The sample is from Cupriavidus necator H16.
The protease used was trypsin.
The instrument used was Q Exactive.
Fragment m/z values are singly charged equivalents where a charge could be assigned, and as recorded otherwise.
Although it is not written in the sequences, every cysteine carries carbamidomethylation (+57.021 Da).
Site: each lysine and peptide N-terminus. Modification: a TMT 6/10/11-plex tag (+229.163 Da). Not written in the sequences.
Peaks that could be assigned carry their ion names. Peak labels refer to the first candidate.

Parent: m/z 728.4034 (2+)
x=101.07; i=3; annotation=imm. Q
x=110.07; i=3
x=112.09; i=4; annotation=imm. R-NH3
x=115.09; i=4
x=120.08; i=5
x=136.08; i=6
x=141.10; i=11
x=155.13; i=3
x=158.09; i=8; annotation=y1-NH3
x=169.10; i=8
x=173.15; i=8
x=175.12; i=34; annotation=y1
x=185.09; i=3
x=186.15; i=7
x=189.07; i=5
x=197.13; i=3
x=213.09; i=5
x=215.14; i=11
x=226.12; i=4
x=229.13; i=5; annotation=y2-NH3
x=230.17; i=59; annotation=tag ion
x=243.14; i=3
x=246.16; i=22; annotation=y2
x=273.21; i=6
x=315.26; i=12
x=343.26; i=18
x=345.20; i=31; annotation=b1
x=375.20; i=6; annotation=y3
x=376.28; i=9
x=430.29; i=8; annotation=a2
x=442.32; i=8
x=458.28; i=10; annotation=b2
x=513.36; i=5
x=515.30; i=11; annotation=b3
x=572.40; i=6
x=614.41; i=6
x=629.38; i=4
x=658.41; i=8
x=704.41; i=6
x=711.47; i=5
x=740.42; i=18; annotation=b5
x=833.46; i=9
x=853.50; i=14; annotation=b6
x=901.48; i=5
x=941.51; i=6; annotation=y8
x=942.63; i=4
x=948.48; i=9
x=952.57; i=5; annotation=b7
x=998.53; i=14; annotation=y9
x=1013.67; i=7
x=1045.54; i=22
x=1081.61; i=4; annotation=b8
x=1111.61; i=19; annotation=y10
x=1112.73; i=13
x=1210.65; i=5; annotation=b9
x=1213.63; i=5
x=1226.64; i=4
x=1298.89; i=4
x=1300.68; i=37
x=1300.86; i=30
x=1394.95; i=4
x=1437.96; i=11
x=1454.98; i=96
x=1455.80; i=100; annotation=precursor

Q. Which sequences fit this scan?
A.
  DIGPQLVEEAR	99%